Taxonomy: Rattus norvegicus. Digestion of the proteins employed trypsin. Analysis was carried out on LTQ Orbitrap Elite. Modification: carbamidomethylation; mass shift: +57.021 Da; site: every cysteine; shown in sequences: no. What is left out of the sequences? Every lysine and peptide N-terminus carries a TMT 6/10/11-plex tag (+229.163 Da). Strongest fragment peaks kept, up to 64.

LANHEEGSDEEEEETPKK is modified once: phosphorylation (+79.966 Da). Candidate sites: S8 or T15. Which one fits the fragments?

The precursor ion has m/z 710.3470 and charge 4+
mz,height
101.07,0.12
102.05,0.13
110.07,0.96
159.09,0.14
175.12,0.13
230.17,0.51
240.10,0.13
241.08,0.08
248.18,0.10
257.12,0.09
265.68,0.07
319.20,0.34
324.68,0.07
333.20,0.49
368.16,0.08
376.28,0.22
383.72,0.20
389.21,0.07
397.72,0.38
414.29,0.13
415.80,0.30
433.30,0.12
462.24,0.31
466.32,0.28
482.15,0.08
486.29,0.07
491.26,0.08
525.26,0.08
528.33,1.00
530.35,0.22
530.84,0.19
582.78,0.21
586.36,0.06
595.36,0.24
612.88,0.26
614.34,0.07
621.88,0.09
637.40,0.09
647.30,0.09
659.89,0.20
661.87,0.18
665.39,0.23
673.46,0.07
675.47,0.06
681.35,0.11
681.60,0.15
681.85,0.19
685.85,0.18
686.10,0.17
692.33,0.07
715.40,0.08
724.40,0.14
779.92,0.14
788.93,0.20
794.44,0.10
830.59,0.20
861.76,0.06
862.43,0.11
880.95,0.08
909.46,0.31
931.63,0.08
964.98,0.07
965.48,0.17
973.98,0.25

The modification is on S8: LANHEEGS(ph)DEEEEETPKK. The evidence from y4++ at 466.32, y6++ at 595.36 and y7++ at 659.89 fits S8 and not T15.

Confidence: confident
Ions assigned: 102.05 imm. E, 110.07 imm. H, 230.17 intact tag, 324.68 b4-NH3++, 333.20 b4++, 376.28 y1, 389.21 b5-NH3++, 397.72 b5++, 414.29 b2, 415.80 y3++, 462.24 b6++, 466.32 y4++, 525.26 b8-H3PO4++, 528.33 b3, 530.84 y5++, 582.78 b9-H3PO4++, 586.36 y6-H2O++, 595.36 y6++, 637.40 a4, 647.30 b10-H3PO4++, 659.89 y7++, 665.39 b4, 685.85 parent-H3PO4++++, 686.10 parent-H3PO4++++ 13C, 715.40 y8-H2O++, 724.40 y8++, 779.92 y9-H2O++, 788.93 y9++, 794.44 b5, 830.59 y3, 880.95 y11-H3PO4++, 909.46 y12-H3PO4++, 931.63 y4, 973.98 y13-H3PO4++